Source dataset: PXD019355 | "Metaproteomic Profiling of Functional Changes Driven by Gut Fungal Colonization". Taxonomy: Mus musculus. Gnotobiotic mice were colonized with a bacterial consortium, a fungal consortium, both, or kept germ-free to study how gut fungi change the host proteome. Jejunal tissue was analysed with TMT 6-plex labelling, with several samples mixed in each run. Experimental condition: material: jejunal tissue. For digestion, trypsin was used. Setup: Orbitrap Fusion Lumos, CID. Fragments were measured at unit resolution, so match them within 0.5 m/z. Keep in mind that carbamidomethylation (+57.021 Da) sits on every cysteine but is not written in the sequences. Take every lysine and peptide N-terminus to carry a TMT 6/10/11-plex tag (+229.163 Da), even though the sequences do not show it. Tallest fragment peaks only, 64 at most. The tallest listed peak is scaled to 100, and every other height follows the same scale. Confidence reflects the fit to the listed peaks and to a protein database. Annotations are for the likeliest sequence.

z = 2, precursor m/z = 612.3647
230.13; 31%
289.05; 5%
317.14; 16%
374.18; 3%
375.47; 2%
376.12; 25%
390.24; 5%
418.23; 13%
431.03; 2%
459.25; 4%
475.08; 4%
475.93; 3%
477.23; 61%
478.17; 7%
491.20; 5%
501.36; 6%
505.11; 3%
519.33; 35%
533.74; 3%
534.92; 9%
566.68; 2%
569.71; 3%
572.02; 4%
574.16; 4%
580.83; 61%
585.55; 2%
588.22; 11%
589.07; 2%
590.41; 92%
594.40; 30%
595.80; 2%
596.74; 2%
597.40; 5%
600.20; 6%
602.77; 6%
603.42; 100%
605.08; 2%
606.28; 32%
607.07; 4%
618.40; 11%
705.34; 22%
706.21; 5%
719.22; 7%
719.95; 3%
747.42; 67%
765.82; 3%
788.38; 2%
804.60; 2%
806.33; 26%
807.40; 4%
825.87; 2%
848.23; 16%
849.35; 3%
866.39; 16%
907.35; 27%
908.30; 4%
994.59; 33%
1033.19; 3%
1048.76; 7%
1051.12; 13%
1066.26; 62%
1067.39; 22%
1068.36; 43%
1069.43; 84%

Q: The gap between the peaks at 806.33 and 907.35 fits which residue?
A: Between the peaks lies a gap of 101.02, matching threonine (T), for which the residue mass is 101.05.

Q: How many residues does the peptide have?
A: The peptide is 7 residues long.

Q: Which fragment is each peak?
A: 376.12 y1 +K | 477.23 y2 +T | 606.28 y3 +E | 705.34 y4 +V | 806.33 y5 +T | 907.35 y6 +T | 317.14 b1 +S | 418.23 b2 +T | 519.33 b3 +T | 618.40 b4 +V | 747.42 b5 +E | 848.23 b6 +T | 459.25 y2-H2O | 588.22 y3-H2O | 788.38 y5-H2O | 501.36 b3-H2O | 600.20 b4-H2O | 289.05 a1 | 390.24 a2 | 491.20 a3 | 603.42 parent-H2O^2 | 478.17 y2+i | 589.07 y3-H2O+i | 706.21 y4+i | 807.40 y5+i | 849.35 b6+i | 908.30 y6+i

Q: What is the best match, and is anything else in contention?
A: STTVETK, confident, 99%

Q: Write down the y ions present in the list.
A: y1, y2, y3, y4, y5 and y6.

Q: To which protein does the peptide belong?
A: Rab GDP dissociation inhibitor beta (Gdi2, Q61598), residues 354 to 360.

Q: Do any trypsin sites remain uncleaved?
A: No, none.